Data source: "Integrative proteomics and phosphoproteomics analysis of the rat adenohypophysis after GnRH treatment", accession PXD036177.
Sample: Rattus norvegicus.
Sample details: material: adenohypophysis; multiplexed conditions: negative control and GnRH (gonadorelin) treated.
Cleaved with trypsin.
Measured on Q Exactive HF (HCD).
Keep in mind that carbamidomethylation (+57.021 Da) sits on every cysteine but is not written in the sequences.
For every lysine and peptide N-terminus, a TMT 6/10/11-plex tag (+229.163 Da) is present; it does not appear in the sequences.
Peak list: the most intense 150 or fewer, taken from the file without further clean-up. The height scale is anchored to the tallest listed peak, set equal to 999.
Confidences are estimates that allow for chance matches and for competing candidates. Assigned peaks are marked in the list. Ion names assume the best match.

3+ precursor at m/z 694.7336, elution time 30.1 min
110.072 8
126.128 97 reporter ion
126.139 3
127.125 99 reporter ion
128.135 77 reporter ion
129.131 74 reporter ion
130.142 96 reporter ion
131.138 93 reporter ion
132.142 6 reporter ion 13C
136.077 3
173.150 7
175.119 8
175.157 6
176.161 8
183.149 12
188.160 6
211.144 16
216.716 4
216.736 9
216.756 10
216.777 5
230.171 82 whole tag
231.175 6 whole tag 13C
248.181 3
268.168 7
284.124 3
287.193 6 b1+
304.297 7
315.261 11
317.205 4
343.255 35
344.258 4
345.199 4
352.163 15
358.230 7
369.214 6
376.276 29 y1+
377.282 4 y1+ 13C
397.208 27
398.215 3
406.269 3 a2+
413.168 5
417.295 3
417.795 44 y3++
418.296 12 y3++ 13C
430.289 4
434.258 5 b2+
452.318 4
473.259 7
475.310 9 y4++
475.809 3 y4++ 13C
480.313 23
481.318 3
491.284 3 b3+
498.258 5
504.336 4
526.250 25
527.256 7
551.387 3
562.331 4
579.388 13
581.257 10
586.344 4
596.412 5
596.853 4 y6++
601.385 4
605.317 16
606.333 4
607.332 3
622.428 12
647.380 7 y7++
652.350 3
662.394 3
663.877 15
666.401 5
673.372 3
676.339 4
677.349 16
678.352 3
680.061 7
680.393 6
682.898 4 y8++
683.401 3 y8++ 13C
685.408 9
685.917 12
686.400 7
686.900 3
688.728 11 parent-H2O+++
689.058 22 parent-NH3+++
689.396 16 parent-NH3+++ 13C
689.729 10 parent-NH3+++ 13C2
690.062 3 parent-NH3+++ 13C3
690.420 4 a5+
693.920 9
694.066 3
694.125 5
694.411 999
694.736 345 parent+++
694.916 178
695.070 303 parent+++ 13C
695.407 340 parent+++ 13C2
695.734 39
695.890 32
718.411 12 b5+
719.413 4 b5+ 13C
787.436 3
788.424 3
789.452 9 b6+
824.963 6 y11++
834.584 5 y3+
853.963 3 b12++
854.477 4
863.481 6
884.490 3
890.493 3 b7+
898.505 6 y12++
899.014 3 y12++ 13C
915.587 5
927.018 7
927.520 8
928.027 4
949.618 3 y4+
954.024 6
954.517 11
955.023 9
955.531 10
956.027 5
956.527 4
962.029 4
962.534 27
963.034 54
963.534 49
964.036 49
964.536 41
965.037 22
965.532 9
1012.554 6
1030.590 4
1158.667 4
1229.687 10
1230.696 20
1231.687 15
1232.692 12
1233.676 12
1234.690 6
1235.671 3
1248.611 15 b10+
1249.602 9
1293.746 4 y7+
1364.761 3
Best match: GFGNIATNEDTKK
Chance of being right: 99%
Other candidates: -
Calculated mass: 2081.1726 Da | Share of listed intensity explained: 46% | Species: Rattus norvegicus | Stretches of unproven order: N4-I5, N8-E9, T11-K12